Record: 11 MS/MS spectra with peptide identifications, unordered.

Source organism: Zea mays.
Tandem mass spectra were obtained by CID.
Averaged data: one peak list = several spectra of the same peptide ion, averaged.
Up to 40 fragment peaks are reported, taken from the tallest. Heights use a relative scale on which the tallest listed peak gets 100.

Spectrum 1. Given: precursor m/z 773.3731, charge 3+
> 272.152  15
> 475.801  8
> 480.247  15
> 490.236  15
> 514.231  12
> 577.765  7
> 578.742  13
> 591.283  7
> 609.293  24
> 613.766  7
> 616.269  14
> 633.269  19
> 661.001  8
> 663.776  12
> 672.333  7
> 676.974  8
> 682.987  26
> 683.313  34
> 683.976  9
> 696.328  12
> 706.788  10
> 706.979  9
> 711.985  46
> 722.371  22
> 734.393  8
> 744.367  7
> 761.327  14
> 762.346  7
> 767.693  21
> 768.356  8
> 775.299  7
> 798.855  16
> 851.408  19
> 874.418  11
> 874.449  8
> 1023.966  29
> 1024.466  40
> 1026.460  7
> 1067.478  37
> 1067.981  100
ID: AISPDFGHLSGQEQELEGTFR (90%)
Explained intensity: 53%
Fragment annotation:
| m/z | ion |
|---|---|
| 480.25 | y4 |
| 609.29 | y5 +E |
| 722.37 | y6 +L |
| 851.41 | y7 +E |
| 490.24 | y8^2 +Q |
| 1023.97 | y18^2 |
| 682.99 | y18^3 |
| 1067.48 | y19^2 +S |
| 711.99 | y19^3 |
| 272.15 | b3 +AIS |
| 798.86 | b15^2 |
| 591.28 | y5-H2O |
| 767.69 | p-NH3^3 |
| 683.31 | y18^3 13C |
| 1024.47 | y18^2 13C |

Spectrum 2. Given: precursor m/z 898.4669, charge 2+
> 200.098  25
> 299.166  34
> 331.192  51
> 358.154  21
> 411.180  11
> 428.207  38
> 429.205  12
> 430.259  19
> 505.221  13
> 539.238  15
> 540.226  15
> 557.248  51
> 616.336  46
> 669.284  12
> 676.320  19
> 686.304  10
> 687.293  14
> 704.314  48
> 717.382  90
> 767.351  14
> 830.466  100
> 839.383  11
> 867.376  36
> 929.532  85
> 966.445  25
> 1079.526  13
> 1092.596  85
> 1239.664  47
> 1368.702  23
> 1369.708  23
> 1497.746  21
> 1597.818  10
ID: AQVEEFYVITWVSPK (99%)
Explained intensity: 96%
Fragment annotation:
| m/z | ion |
|---|---|
| 331.19 | y3 +SPK |
| 430.26 | y4 +V |
| 616.34 | y5 +W |
| 717.38 | y6 +T |
| 830.47 | y7 +I |
| 929.53 | y8 +V |
| 1092.60 | y9 +Y |
| 1239.66 | y10 +F |
| 1368.70 | y11 +E |
| 1497.75 | y12 +E |
| 200.10 | b2 +AQ |
| 299.17 | b3 +V |
| 428.21 | b4 +E |
| 557.25 | b5 +E |
| 704.31 | b6 +F |
| 867.38 | b7 +Y |
| 966.45 | b8 +V |
| 1079.53 | b9 +I |
| 411.18 | b4-NH3 |
| 539.24 | b5-H2O |
| 540.23 | b5-NH3 |
| 686.30 | b6-H2O |
| 687.29 | b6-NH3 |
| 676.32 | a6 |
| 839.38 | a7 |
| 358.15 | internal-VEE |
| 505.22 | internal-VEEF |
| 429.21 | b4 13C |
| 1369.71 | y11 13C |

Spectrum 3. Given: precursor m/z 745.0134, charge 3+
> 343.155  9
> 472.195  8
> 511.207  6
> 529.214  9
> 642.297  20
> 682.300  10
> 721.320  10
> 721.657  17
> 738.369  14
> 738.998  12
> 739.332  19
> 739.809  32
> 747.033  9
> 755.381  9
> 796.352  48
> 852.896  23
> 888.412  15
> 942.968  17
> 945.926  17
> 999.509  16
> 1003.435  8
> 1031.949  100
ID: AVGDDAILN[+0.9840]GSHVVDFTDDGSK (90%)
Explained intensity: 85%
Fragment annotation:
| m/z | ion |
|---|---|
| 682.30 | y13^2 |
| 739.81 | y14^2 +N[+0.9840] |
| 796.35 | y15^2 +L |
| 852.90 | y16^2 +I |
| 888.41 | y17^2 +A |
| 945.93 | y18^2 +D |
| 1003.44 | y19^2 +D |
| 1031.95 | y20^2 +G |
| 721.32 | y21^3 +V |
| 343.16 | b4 |
| 529.21 | b6 +DA |
| 642.30 | b7 +I |
| 755.38 | b8 +L |
| 511.21 | b6-H2O |
| 739.00 | p-H2O^3 |
| 739.33 | p-NH3^3 |
| 721.66 | y21^3 13C |

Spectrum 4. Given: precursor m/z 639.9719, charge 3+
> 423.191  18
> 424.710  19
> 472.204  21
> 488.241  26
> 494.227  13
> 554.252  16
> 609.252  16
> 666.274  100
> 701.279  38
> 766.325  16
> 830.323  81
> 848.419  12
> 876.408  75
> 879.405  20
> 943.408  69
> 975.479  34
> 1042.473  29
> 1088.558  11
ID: DHAVAN[+0.9840]GPIVLEM[+15.9949]DTYR (99%)
Explained intensity: 97%
Fragment annotation:
| m/z | ion |
|---|---|
| 554.25 | y4 |
| 701.28 | y5 +M[+15.9949] |
| 830.32 | y6 +E |
| 943.41 | y7 +L |
| 472.20 | y7^2 |
| 1042.47 | y8 +V |
| 423.19 | b4 |
| 494.23 | b5 +A |
| 609.25 | b6 +N[+0.9840] |
| 666.27 | b7 +G |
| 876.41 | b9 +PI |
| 975.48 | b10 +V |
| 488.24 | b10^2 |
| 1088.56 | b11 +L |
| 766.33 | y6-CH4SO |
| 879.41 | y7-CH4SO |
| 848.42 | a9 |

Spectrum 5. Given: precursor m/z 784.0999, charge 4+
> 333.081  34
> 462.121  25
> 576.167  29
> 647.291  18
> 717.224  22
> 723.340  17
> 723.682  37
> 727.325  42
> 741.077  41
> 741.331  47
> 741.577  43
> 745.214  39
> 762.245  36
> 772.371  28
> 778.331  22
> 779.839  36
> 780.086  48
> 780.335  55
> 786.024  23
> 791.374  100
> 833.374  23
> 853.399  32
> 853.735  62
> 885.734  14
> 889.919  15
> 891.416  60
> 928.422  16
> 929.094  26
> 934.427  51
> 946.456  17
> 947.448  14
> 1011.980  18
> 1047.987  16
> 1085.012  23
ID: DGC[+57.0215]ENWGFFELLNHGISHELMDEVER (90%)
Explained intensity: 83%
Fragment annotation:
| m/z | ion |
|---|---|
| 647.29 | y5 |
| 778.33 | y6 +M |
| 891.42 | y7 +L |
| 833.37 | y14^2 |
| 889.92 | y15^2 +L |
| 946.46 | y16^2 +L |
| 723.34 | y18^3 +FE |
| 772.37 | y19^3 +F |
| 791.37 | y20^3 +G |
| 853.40 | y21^3 +W |
| 934.43 | y23^3 +EN |
| 741.08 | y24^4 +C[+57.0215] |
| 333.08 | b3 +DGC[+57.0215] |
| 462.12 | b4 +E |
| 576.17 | b5 +N |
| 762.25 | b6 +W |
| 786.02 | b20^3 |
| 745.21 | b6-NH3 |
| 779.84 | p-NH3^4 |
| 723.68 | y18^3 13C |
| 741.33 | y24^4 13C |
| 741.58 | y24^4 13C2 |
| 780.09 | p-NH3^4 13C |
| 780.34 | p-NH3^4 13C2 |
| 853.74 | y21^3 13C |

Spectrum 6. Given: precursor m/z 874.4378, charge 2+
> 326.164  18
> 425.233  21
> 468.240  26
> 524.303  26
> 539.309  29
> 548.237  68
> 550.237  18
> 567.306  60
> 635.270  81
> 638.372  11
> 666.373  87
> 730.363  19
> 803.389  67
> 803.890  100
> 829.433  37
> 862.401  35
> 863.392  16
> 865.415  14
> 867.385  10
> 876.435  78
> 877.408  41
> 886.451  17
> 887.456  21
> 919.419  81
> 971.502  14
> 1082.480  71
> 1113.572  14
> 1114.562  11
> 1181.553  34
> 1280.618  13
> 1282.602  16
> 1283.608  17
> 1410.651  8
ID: AAPVEVVYGNISPEM[+15.9949]R (99%)
Explained intensity: 79%
Fragment annotation:
| m/z | ion |
|---|---|
| 548.24 | y4 |
| 635.27 | y5 +S |
| 862.40 | y7 +NI |
| 919.42 | y8 +G |
| 1082.48 | y9 +Y |
| 1181.55 | y10 +V |
| 1280.62 | y11 +V |
| 803.39 | y14^2 +PVE |
| 468.24 | b5 |
| 567.31 | b6 +V |
| 666.37 | b7 +V |
| 829.43 | b8 +Y |
| 886.45 | b9 +G |
| 1113.57 | b11 +NI |
| 539.31 | a6 |
| 638.37 | a7 |
| 865.42 | p-H2O^2 |
| 326.16 | internal-PVE |
| 425.23 | internal-PVEV |
| 524.30 | internal-PVEVV |
| 803.89 | y14^2 13C |
| 863.39 | y7 13C |
| 1114.56 | b11 13C |

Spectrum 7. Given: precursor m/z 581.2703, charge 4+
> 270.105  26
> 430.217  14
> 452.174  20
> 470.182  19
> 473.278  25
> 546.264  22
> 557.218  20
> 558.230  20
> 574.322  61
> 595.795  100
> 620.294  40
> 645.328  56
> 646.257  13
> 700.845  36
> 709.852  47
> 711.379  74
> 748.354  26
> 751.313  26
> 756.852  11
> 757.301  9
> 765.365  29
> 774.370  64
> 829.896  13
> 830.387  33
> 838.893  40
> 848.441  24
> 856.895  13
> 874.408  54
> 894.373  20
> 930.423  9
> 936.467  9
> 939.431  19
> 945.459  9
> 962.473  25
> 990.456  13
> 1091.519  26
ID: ASEGTEAEEEVVENHHTAGGLR (99%)
Explained intensity: 76%
Fragment annotation:
| m/z | ion |
|---|---|
| 473.28 | y5 |
| 574.32 | y6 +T |
| 711.38 | y7 +H |
| 848.44 | y8 +H |
| 962.47 | y9 +N |
| 1091.52 | y10 +E |
| 546.26 | y10^2 |
| 595.80 | y11^2 +V |
| 645.33 | y12^2 +V |
| 709.85 | y13^2 +E |
| 774.37 | y14^2 +E |
| 838.89 | y15^2 +E |
| 874.41 | y16^2 +A |
| 646.26 | b7 |
| 945.46 | y9-NH3 |
| 700.85 | y13-H2O^2 |
| 765.37 | y14-H2O^2 |
| 829.90 | y15-H2O^2 |
| 830.39 | y15-NH3^2 |
| 930.42 | y17-NH3^2 |
| 270.11 | b3-H2O |
| 557.22 | b6-H2O |

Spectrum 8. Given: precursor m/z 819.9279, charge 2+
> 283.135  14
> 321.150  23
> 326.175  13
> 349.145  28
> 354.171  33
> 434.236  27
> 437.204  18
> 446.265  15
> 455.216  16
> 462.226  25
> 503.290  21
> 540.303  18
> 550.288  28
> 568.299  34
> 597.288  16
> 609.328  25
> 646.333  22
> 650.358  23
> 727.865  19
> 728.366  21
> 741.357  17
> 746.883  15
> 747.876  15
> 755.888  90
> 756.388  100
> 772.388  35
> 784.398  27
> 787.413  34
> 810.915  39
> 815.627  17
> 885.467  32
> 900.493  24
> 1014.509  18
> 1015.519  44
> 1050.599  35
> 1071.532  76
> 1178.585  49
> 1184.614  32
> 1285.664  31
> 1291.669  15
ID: AGPGATLGELYYAVTR (99%)
Explained intensity: 60%
Fragment annotation:
| m/z | ion |
|---|---|
| 446.27 | y4 |
| 609.33 | y5 +Y |
| 772.39 | y6 +Y |
| 885.47 | y7 +L |
| 1014.51 | y8 +E |
| 1071.53 | y9 +G |
| 1184.61 | y10 +L |
| 1285.66 | y11 +T |
| 755.89 | y14^2 +PGA |
| 784.40 | y15^2 +G |
| 283.14 | b4 |
| 354.17 | b5 +A |
| 455.22 | b6 +T |
| 568.30 | b7 +L |
| 746.88 | y14-H2O^2 |
| 437.20 | b6-H2O |
| 550.29 | b7-H2O |
| 326.18 | a5 |
| 540.30 | a7 |
| 810.92 | p-H2O^2 |
| 756.39 | y14^2 13C |

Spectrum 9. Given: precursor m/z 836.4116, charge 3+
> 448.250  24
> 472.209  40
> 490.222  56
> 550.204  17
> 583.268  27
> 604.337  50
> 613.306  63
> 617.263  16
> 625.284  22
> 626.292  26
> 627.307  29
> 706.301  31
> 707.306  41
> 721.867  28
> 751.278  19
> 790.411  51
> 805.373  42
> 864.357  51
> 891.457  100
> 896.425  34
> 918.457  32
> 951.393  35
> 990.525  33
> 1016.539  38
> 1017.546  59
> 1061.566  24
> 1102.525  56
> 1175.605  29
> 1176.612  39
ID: DGETFSNISPNAVNAVTWGVFPGK (90%)
Explained intensity: 45% | Taxon: Zea mays
Fragment annotation:
| m/z | ion |
|---|---|
| 448.25 | y4 |
| 604.34 | y6 +GV |
| 790.41 | y7 +W |
| 891.46 | y8 +T |
| 990.53 | y9 +V |
| 1061.57 | y10 +A |
| 1175.61 | y11 +N |
| 550.20 | b5 |
| 751.28 | b7 +SN |
| 864.36 | b8 +I |
| 951.39 | b9 +S |
| 721.87 | y14-NH3^2 |
| 1176.61 | y11 13C |

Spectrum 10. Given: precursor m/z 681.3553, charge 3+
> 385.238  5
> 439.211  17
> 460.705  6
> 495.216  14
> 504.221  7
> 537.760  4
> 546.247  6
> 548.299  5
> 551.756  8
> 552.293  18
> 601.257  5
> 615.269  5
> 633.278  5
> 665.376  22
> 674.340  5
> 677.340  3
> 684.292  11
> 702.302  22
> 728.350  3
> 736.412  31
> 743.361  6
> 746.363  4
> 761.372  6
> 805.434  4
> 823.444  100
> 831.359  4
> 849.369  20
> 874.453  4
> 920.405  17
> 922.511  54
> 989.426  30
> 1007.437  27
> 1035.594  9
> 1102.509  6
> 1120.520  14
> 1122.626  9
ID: DMKPETFASLVSALLYEK (99%)
Explained intensity: 91%
Fragment annotation:
| m/z | ion |
|---|---|
| 439.21 | y3 +YEK |
| 552.29 | y4 +L |
| 665.38 | y5 +L |
| 736.41 | y6 +A |
| 823.44 | y7 +S |
| 922.51 | y8 +V |
| 1035.59 | y9 +L |
| 1122.63 | y10 +S |
| 601.26 | b5 |
| 702.30 | b6 +T |
| 849.37 | b7 +F |
| 920.41 | b8 +A |
| 460.71 | b8^2 |
| 1007.44 | b9 +S |
| 504.22 | b9^2 |
| 1120.52 | b10 +L |
| 805.43 | y7-H2O |
| 684.29 | b6-H2O |
| 831.36 | b7-H2O |
| 989.43 | b9-H2O |
| 495.22 | b9-H2O^2 |
| 1102.51 | b10-H2O |
| 551.76 | b10-H2O^2 |
| 385.24 | internal-SALL |
| 546.25 | internal-PETFA |
| 633.28 | internal-PETFAS |

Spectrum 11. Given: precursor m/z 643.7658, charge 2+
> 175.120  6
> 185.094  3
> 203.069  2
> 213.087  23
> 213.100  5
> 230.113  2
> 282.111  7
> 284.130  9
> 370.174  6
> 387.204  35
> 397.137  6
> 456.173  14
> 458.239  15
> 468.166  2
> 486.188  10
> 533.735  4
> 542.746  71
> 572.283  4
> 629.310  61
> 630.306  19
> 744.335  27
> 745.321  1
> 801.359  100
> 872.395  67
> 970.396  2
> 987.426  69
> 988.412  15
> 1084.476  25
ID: DSPDAGDGNAPDR (99%)
Explained intensity: 96%
Fragment annotation:
| m/z | ion |
|---|---|
| 175.12 | y1 +R |
| 387.20 | y3 +PD |
| 458.24 | y4 +A |
| 572.28 | y5 +N |
| 629.31 | y6 +G |
| 744.34 | y7 +D |
| 801.36 | y8 +G |
| 872.40 | y9 +A |
| 987.43 | y10 +D |
| 1084.48 | y11 +P |
| 542.75 | y11^2 |
| 203.07 | b2 +DS |
| 486.19 | b5 +PDA |
| 370.17 | y3-NH3 |
| 970.40 | y10-NH3 |
| 533.74 | y11-H2O^2 |
| 282.11 | b3-H2O |
| 397.14 | b4-H2O |
| 185.09 | internal-SP |
| 213.09 | internal-PD |
| 284.13 | internal-PDA |
| 456.17 | internal-PDAGD |
| 630.31 | y6 13C |